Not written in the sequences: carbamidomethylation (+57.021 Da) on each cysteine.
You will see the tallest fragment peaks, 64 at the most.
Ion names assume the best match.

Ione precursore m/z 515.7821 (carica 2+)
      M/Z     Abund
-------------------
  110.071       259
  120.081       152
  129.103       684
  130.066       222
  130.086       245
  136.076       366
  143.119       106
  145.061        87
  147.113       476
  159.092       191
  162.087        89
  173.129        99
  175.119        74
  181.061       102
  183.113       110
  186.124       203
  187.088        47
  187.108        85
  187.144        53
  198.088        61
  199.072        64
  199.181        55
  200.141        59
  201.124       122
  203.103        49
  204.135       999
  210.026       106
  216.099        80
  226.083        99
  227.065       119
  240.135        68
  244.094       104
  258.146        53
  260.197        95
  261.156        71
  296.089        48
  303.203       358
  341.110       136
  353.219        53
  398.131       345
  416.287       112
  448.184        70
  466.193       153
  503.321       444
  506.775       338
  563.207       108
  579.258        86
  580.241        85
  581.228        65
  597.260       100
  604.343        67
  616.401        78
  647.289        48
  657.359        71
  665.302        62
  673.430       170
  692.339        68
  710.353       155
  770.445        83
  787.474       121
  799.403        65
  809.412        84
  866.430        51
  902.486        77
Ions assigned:
ion	m/z
y1	147.113
y2	204.135
y3	303.203
y4	416.287
y5	503.321
y6	616.401
y7	673.430
y8	787.474
y9	902.486
b2	244.094
y1-H2O	129.103
y1-NH3	130.086
y2-H2O	186.124
y2-NH3	187.108
y8-NH3	770.445
b2-H2O	226.083
b2-NH3	227.065
b3-NH3	341.110
b4-NH3	398.131
b6-H2O	597.260
b7-H2O	710.353
b8-H2O	809.412
b9-H2O	866.430
a2	216.099
precursor-H2O^2	506.775
internal LS-CO	173.129
internal LS-H2O	183.113
internal LS	201.124
internal GLS-H2O	240.135
internal GLS	258.146
Putative IDs:
  QDNGLSLVGK - high
Molecular formula: C43H75N13O16
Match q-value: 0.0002
Neutral mass: 1029.550 Da
Residues the ladder does not order: none

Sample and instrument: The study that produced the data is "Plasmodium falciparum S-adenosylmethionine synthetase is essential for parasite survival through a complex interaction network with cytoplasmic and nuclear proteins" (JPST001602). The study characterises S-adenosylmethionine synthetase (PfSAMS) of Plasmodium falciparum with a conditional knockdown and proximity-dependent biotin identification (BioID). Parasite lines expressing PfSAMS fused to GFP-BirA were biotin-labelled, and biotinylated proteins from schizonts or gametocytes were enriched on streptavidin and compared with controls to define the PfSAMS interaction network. Sample details: organism: Plasmodium falciparum; strain: NF54; extract: streptavidin pull-down of biotinylated proteins; method: nanoLC-MS/MS Orbitrap Exploris 480 DDA positive mode. The digest was prepared with trypsin. The technique used to fragment the peptides was HCD.